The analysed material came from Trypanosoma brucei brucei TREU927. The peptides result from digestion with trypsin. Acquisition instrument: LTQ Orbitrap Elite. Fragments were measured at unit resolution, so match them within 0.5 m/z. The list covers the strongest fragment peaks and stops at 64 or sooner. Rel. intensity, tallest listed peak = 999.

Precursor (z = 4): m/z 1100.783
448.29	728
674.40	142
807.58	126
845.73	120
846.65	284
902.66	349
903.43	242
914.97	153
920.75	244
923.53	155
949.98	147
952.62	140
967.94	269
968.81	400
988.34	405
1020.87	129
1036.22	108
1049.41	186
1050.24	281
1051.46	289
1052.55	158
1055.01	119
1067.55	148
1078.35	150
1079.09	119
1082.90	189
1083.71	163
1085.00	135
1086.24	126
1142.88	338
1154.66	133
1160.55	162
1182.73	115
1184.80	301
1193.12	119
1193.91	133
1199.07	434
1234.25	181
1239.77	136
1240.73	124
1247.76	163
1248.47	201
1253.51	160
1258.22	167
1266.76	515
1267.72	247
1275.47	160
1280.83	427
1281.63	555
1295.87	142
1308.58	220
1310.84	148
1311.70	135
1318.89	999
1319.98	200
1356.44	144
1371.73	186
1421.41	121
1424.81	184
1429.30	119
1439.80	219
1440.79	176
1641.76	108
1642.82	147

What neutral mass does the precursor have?
(m/z − 1.00728) × 4 = 4399.103 Da.

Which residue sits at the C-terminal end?
K = lysine.

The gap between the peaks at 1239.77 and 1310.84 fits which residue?
For a gap of 71.07, the match is alanine (A), with residue mass 71.04.

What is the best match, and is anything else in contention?
1. AAIRDDNPVVMLEHELMYGETFKVSDEAMGEDFVIPFGK | 99%

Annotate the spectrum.
448.29: y4, 807.58: y7, 902.66: b16^2+, 920.75: b24^3+, 952.62: b9, 967.94: b17^2+, 1049.41: b18^2+, 1051.46: y9 or b10, 1078.35: b19^2+, 1142.88: b20^2+, 1182.73: b11, 1193.12: b21^2+, 1239.77: y11, 1240.73: y11 iso1, 1247.76: b33^3+ or y33-H2O^3+, 1266.76: b22^2+, 1280.83: b34^3+, 1310.84: y12, 1311.70: y12 iso1, 1424.81: b13, 1439.80: y13, 1440.79: y13 iso1, 1641.76: y15

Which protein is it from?
Pyruvate dehydrogenase E1 component subunit beta (Tb03.30P12.440, Q57ZD2), residues 179 to 217.

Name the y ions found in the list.
y4, y7, y11, y12, y13 and y15.

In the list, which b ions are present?
b9, b11, b13, b16, b17, b18, b19, b20, b21, b22, b24 and b34.

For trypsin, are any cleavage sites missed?
2, namely after R4 and K23.